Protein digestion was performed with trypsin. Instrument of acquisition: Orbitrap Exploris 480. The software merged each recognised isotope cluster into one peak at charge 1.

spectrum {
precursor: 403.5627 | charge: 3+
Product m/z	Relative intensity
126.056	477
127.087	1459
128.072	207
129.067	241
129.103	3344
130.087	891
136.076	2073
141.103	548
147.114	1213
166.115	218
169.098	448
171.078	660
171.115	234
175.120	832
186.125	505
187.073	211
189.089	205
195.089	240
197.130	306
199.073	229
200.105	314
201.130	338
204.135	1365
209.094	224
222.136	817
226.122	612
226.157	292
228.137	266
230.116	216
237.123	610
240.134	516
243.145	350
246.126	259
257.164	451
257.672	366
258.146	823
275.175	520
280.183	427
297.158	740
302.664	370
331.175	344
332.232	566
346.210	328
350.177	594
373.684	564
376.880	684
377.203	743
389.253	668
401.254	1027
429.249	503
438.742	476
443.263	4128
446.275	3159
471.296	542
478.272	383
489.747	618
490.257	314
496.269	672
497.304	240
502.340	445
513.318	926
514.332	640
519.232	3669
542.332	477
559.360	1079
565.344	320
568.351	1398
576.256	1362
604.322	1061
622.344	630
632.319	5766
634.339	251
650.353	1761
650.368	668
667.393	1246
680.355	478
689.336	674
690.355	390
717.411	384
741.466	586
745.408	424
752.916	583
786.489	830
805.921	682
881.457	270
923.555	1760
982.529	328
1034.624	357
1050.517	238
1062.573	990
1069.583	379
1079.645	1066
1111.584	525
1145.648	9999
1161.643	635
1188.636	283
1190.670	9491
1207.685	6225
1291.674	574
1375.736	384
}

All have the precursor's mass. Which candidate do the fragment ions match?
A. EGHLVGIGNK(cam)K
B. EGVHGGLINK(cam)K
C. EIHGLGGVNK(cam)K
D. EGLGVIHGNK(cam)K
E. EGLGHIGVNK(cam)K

Option B: EGVHGGLINK(cam)K.

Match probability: 90%
Peak annotations: 129.103 = y1-H2O, 130.087 = y1-NH3, 147.114 = y1, 187.073 = b2, 228.137 = internal-GGL, 258.146 = a3, 280.183 = y4++, 332.232 = y2, 429.249 = y3-NH3, 446.275 = y3, 519.232 = b6-H2O, 542.332 = y4-NH3, 559.360 = y4, 632.319 = b7-H2O, 745.408 = b8-H2O, 786.489 = y7, 923.555 = y8, 1062.573 = b10, 1079.645 = y10